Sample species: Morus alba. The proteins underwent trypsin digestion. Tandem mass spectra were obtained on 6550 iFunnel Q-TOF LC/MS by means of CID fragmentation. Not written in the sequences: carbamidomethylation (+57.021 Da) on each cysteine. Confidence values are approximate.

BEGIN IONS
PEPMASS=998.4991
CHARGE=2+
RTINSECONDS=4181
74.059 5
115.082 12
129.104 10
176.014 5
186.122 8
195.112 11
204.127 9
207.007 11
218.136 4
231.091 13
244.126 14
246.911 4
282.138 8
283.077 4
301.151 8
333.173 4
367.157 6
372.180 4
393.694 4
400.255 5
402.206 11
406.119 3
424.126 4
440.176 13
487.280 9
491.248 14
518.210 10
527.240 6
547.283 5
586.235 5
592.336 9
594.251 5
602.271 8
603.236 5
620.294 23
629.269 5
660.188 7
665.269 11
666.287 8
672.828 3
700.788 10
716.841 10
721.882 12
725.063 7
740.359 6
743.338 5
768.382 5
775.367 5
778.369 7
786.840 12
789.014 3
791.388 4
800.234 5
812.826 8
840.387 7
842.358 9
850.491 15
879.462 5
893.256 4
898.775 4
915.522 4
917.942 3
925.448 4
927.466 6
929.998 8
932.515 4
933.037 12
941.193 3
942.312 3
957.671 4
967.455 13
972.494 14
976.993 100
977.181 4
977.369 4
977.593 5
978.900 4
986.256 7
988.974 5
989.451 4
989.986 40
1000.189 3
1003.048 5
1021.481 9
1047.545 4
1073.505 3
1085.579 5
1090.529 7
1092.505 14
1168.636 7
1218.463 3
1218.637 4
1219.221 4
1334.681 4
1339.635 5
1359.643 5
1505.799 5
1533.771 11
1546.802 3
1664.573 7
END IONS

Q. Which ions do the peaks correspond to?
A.
y3: 333.173
y5: 491.248
y6: 620.294
y7: 791.388
y10: 1090.529
y11: 1218.637
y16(2+): 927.466
b3: 244.126
b6: 665.269
b7: 778.369
b9: 1021.481
b10: 1092.505
b17(2+): 925.448
y1-H2O: 129.104
y2-H2O: 186.122
y6-H2O: 602.271
y10-NH3: 1073.505
y13-H2O(2+): 721.882
prec-NH3(2+): 989.986
Imm-T: 74.059

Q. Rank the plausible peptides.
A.
1) AATYEEIKDAIK[Carbamyl]EASEGK (90%)

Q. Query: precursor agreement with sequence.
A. Theoretical m/z 998.4971; mass error +2.0 ppm.

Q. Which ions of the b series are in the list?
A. b3, b6, b7, b9, b10 and b17.

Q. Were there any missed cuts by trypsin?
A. Yes, 1; the enzyme did not cut after K8.